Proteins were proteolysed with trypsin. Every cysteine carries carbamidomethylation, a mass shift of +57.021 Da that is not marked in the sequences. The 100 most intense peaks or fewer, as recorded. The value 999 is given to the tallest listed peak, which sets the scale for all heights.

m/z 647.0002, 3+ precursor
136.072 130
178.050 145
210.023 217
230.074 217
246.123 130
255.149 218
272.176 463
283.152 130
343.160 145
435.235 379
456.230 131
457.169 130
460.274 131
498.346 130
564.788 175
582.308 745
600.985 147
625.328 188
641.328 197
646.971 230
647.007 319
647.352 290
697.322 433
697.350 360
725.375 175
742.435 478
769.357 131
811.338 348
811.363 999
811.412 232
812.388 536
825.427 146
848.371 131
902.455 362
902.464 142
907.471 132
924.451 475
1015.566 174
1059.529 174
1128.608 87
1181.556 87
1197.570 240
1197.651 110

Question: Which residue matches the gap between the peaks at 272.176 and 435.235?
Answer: Gap: 163.059 | Match: tyrosine (Y) | Residue mass: 163.063

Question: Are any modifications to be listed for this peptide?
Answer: None to report.

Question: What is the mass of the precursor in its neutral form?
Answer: Neutral mass = 3 × (m/z − 1.00728) = 1937.979 Da.

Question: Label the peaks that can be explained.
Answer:
m/z 272.176: y2
m/z 435.235: y3
m/z 582.308: y4
m/z 697.322: y5
m/z 811.363: y6
m/z 924.451: y7
m/z 1197.570: y9
m/z 230.074: b2
m/z 902.455: b8
m/z 1128.608: b10
m/z 255.149: y2-NH3
m/z 625.328: b6-H2O
m/z 725.375: b7-NH3
m/z 641.328: precursor-NH3^3+
m/z 343.160: int(IND)

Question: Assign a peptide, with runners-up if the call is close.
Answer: DNKATLVCLINDFYPR
Confidence: 99%
Alternative assignments: nothing close

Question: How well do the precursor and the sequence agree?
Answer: Calculated m/z 646.9963 implies an error of +6.1 ppm.

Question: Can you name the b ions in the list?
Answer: b2, b8 and b10.

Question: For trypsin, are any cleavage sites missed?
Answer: missed=1; after K3.

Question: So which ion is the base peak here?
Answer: It is y6 at m/z 811.363: the last 6 residues (NDFYPR), charge 1+.